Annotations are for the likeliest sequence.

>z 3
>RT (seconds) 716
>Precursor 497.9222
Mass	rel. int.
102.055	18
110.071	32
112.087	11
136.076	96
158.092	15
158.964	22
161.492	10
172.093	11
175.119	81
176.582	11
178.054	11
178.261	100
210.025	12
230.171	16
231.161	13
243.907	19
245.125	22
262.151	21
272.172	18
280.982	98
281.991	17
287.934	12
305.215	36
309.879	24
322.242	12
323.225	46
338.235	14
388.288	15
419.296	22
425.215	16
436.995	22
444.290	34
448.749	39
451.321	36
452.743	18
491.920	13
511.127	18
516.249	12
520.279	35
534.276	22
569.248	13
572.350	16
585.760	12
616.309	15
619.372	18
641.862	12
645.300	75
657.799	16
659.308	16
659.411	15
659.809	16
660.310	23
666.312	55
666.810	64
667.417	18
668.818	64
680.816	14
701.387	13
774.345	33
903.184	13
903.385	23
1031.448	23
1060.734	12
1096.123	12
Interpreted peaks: {"175.119": "y1 +R", "262.151": "y2 +S", "425.215": "y3 +Y", "645.300": "y5 +GY", "774.345": "y6 +E", "903.385": "y7 +E", "1031.448": "y8 +Q", "231.161": "b1^2+ +[TMTpro]-R", "452.743": "b5^2+", "534.276": "b6^2+ +Y", "158.092": "y1-17", "245.125": "y2-17", "572.350": "b2-17", "701.387": "b3-17", "491.920": "precursor-18^3+", "102.055": "imm E", "112.087": "imm R-17", "136.076": "imm Y", "305.215": "whole tag"}
Best match: [TMTpro]-RQEEGYYSR (prob. 99%)
Calculated monoisotopic mass: 1490.7438 Da
Precursor error: +0.6 ppm
Cleavages seen: 8 of 8
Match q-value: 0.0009
Species: Mus musculus
Precursor neutral mass: 1490.745 Da

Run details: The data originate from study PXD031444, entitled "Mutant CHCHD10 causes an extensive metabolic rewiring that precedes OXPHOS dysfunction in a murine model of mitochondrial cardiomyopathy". The sample under study is from Mus musculus. Sample details: material: heart. Proteolysis: trypsin. Which instrument and fragmentation? Orbitrap Fusion Lumos and HCD.